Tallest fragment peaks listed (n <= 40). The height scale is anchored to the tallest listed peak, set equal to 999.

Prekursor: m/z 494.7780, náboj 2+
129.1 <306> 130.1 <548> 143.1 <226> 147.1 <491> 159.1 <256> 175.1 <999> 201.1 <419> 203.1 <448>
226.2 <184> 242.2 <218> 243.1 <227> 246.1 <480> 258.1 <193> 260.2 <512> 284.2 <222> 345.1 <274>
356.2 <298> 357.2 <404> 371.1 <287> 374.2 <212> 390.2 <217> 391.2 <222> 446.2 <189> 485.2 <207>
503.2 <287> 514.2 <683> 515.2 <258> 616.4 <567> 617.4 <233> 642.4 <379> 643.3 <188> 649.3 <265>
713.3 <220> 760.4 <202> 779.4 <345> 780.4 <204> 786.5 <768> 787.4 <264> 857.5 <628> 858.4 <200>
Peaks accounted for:
147.1 y1+
246.1 y2+
374.2 y3+
503.2 y4+
616.4 y5+
786.5 y7+
857.5 y8+
203.1 b2+
260.2 b3+
129.1 y1-H2O+
356.2 y3-H2O+
357.2 y3-NH3+
485.2 y4-H2O+
242.2 b3-H2O+
175.1 a2+
243.1 b3-NH3+ or y4-H2O++
617.4 y5+ isotope
787.4 y7+ isotope
858.4 y8+ isotope
Shortlist:
#1 MAGLLEQVK (99%)
Molecular formula: C43H77N11O13S
Precursor mass error: -0.9 ppm
Intensity explained: 56%
Backbone bonds with an ion: 8 of 8
Protein: Peptidase U61, LD-carboxypeptidase A (Tery_5012, Q10V00)
Residues: 219-227
Taxon: Trichodesmium erythraeum
Measured neutral mass: 987.541 Da
Residues the ladder does not order: none

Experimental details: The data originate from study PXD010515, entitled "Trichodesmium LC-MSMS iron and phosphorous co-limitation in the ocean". Species of origin: Trichodesmium erythraeum IMS101. Sample details: strain: IMS101. Peptides were produced with trypsin as the protease. Data acquired on Orbitrap Fusion. Fragment masses are of low resolution, good to about 0.5 m/z.